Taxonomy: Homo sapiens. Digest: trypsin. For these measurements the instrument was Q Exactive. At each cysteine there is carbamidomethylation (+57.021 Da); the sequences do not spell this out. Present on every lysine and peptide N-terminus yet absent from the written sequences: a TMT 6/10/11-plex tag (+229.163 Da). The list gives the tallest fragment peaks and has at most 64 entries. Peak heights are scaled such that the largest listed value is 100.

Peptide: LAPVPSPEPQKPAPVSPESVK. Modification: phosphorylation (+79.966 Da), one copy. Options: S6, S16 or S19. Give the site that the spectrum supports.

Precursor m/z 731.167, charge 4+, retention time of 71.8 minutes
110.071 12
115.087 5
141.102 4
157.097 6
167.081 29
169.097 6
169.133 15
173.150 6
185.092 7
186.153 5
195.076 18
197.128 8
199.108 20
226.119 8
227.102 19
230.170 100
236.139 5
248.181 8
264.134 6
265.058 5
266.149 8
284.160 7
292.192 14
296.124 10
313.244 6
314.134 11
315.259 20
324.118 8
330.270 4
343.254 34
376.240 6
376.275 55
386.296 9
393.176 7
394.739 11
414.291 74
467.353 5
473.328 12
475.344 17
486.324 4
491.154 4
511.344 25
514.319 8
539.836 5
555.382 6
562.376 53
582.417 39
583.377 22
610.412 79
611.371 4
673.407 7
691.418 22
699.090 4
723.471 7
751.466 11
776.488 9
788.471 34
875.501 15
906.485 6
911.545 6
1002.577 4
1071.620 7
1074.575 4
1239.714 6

y6 at 875.501, y13++ at 911.545 and y8 at 1071.620 can be explained by S6 but not by S16. Judged by y3 at 562.376, y4 at 691.418 and y5 at 788.471, the fit is to S6 and not to S19. The site is S6, and the peptide is written LAPVPS[Phospho]PEPQKPAPVSPESVK.

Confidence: 0.99
Matched peaks:
376.275: y1
475.344: y2
562.376: y3
691.418: y4
788.471: y5
394.739: y5++
875.501: y6
1071.620: y8
1239.714: y10
911.545: y13++
343.254: b1
414.291: b2
511.344: b3
610.412: b4
673.407: y4-H2O
776.488: b6-H3PO4
1002.577: b8-H3PO4
315.259: a1
386.296: a2
582.417: a4
141.102: int AP-CO
157.097: int SP-CO
167.081: int SP-H2O
169.097: int AP
169.133: int PV-CO
185.092: int SP
197.128: int PV
199.108: int PE-CO
226.119: int PQ
227.102: int PE
265.058: int PS[Phospho]
266.149: int PAP
284.160: int PVS
296.124: int SPE-H2O
314.134: int SPE
486.324: int QK
491.154: int PS[Phospho]PE
583.377: int PQK
751.466: int PQKPA
230.170: tag ion